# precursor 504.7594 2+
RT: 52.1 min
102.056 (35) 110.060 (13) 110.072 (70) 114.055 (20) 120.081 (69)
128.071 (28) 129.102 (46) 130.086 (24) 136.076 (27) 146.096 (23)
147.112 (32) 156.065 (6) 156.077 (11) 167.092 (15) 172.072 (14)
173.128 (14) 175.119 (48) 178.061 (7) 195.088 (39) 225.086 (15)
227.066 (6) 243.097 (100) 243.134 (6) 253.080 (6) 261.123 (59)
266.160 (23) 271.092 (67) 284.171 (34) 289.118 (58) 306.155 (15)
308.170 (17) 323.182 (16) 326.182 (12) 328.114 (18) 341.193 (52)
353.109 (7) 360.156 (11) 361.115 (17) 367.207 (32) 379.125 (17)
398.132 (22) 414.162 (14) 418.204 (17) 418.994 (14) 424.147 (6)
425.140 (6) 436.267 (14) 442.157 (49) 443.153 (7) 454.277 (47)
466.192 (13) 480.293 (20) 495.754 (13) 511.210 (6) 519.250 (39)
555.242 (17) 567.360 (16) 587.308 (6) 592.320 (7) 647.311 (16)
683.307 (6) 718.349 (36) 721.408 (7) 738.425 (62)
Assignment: (+26.02)-EDGNILGHK
Est. probability: 90%
Precursor mass error: +0.6 ppm
Matched intensity: 55%
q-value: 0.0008
Organism: Aequorea victoria
Observed mass: 1007.504 Da
Ion assignments: 147.112 [y1] | 284.171 [y2] | 341.193 [y3] | 454.277 [y4] | 567.360 [y5] | 738.425 [y7] | 156.065 [b1] | 271.092 [b2] | 328.114 [b3] | 442.157 [b4] | 555.242 [b5] | 129.102 [y1-H2O] | 130.086 [y1-NH3] | 266.160 [y2-H2O] | 323.182 [y3-H2O] | 436.267 [y4-H2O] | 253.080 [b2-H2O] | 424.147 [b4-H2O] | 128.071 [a1] | 243.097 [a2] | 414.162 [a4] | 495.754 [precursor-H2O²⁺] | 167.092 [int GH-CO] | 172.072 [int GN] | 195.088 [int GH] | 308.170 [int LGH] | 102.056 [immonium E] | 110.072 [immonium H]

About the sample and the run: The sample was taken from Homo sapiens. Recorded for this sample: strain: HCT116; material: cells; genotype: PSMD6-EGFP-3xFLAG knock-in (homozygous); treatment: formaldehyde cross-linking 0.2%; extract: anti-FLAG pull-down, FLAG peptide elution. Digestion: trypsin. Instrument and fragmentation method: Q Exactive, HCD.